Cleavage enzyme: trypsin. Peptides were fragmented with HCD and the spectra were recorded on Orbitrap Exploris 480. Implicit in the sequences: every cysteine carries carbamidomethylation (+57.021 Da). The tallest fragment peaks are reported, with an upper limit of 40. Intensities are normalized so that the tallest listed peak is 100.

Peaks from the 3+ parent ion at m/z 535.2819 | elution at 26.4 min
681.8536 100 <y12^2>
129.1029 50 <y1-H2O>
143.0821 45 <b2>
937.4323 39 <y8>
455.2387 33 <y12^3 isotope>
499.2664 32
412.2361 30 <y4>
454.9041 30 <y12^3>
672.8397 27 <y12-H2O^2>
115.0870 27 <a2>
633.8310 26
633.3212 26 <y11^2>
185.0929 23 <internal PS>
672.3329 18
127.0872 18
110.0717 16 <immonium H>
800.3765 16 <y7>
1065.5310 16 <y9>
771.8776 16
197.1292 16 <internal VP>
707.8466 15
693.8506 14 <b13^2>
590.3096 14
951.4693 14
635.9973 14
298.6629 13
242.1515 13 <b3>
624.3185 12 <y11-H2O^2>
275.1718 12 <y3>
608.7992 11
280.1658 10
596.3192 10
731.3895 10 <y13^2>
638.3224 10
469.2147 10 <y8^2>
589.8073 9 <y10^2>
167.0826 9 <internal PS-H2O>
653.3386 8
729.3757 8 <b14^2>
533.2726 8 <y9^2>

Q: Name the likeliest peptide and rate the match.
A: AAVPSIKHCLDHGAK
ID confidence: 0.90
Runners-up: -